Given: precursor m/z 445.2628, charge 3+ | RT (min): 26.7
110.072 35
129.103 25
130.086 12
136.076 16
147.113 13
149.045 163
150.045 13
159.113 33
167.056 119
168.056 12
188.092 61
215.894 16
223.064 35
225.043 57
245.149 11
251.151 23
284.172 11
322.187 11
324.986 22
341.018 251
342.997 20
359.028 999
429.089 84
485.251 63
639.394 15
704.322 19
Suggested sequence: HLAYPINKIHK
How sure: very likely, 90%
Other contenders: none in contention
Calculated mass: 1332.7666 Da | Matched intensity: 11% | Cleavages seen: 6 of 10
Ion assignments:
110.072 35 immonium H
129.103 25 y1-H2O
130.086 12 y1-NH3
136.076 16 immonium Y
147.113 13 y1
149.045 163 n/a
150.045 13 n/a
159.113 33 n/a
167.056 119 n/a
168.056 12 n/a
188.092 61 n/a
215.894 16 n/a
223.064 35 n/a
225.043 57 n/a
245.149 11 n/a
251.151 23 b2
284.172 11 y2
322.187 11 b3
324.986 22 n/a
341.018 251 n/a
342.997 20 n/a
359.028 999 n/a
429.089 84 n/a
485.251 63 b4
639.394 15 y5
704.322 19 n/a

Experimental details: Cleavage enzyme: trypsin. Acquisition: HCD on Q Exactive HF-X.